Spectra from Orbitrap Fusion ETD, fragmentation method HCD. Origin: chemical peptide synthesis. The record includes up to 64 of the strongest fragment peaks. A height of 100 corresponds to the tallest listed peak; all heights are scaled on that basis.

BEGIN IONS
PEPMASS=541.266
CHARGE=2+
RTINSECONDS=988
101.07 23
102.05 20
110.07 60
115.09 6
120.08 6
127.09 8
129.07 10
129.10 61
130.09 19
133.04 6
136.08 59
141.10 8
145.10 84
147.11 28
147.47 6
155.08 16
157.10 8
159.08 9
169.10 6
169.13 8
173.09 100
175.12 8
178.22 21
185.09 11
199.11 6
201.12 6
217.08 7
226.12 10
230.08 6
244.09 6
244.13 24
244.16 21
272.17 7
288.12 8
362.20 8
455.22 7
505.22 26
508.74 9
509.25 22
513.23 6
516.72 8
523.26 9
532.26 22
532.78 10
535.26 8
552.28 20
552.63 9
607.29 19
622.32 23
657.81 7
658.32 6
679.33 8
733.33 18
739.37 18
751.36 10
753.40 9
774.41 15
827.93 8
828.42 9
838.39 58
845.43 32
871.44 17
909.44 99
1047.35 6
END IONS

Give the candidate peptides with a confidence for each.
  TAASELM[Oxidation]SQK	0.99

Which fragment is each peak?
imm(Q) = 101.07, imm(E) = 102.05, y1-H2O = 129.10, y1-NH3 = 130.09, a2 = 145.10, y1 = 147.11, b2-H2O = 155.08, int. AS = 159.08, b2 = 173.09, int. SE = 217.08, b3-H2O = 226.12, b3 = 244.13, int. ASE = 288.12, y3 = 362.20, y8²⁺ = 455.22, precursor-H2O²⁺ = 532.26, y5 = 622.32, y6 = 751.36, y7-CH4SO = 774.41, y7 = 838.39, y8-CH4SO = 845.43, y8 = 909.44

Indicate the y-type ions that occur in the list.
y1, y3, y5, y6, y7 and y8.

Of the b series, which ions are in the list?
b2 and b3.

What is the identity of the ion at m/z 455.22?
m/z 455.22 is due to y8²⁺, that is, the last 8 residues (ASELMSQK), charge 2+.

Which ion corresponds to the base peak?
The ion observed at m/z 173.09 is b2. It represents the first 2 residues (TA), charge 1+.